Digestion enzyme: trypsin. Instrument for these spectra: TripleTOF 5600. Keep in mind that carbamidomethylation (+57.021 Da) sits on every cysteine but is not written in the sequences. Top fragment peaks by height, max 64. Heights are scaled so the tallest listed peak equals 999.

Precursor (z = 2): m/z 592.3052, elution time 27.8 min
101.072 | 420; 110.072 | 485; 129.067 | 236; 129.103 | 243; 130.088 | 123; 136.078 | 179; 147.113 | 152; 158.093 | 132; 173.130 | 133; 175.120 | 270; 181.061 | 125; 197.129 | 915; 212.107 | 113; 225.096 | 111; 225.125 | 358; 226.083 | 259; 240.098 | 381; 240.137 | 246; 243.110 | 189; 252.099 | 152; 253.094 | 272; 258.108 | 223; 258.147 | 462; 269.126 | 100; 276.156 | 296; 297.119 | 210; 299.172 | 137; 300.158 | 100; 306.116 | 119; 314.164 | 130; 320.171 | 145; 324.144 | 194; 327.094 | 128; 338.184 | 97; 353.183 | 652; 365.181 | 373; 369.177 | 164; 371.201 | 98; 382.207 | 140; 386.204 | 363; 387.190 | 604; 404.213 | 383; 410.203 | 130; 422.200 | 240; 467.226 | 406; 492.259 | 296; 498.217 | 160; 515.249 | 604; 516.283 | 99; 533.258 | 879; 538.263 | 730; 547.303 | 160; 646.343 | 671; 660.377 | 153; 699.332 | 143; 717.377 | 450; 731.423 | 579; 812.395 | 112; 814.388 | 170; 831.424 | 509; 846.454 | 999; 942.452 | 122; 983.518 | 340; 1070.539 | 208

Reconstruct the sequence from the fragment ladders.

Taking the precursor at m/z 592.3052 with its charge of 2+, we get a neutral mass of 1182.596 Da.

The y ladder begins at 19.018 (water plus a proton) and is read from the C-terminus:
y1 147.113: +128.095 = K
y2 276.156: +129.043 = E
y3 404.213: +128.057 = Q
y4 533.258: +129.045 = E
y5 646.343: +113.085 = L/I
y6 717.377: +71.034 = A
y7 831.424: +114.047 = N
Whole peptide (MH+) minus the last y ion: 352.18 = an open gap

Reading the b ions from the N-terminus, with a proton (1.007) as the start:
b? 225.125: +224.118 = an open gap
b? 353.183: +128.058 = Q
b? 467.226: +114.043 = N
b? 538.263: +71.037 = A

Partial sequence: [224.118 Da]QNALEQEK. L is written for L/I.

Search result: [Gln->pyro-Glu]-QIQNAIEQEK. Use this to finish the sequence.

The gap of 224.118 is [Gln->pyro-Glu]-QI, calculated 224.116.
Whole peptide: calculated 1182.588 Da, measured 1182.596.

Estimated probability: 90%
Assigned peaks:
  147.11 y1
  276.16 y2
  404.21 y3
  533.26 y4
  646.34 y5
  717.38 y6
  831.42 y7
  225.13 b2
  353.18 b3
  467.23 b4
  538.26 b5
  129.10 y1-18
  130.09 y1-17
  258.15 y2-18
  386.20 y3-18
  387.19 y3-17
  515.25 y4-18
  942.45 y8-17
  197.13 a2
  240.10 internal EQ-18
  243.11 internal QN
  258.11 internal EQ
  299.17 internal NAI
  101.07 Q immonium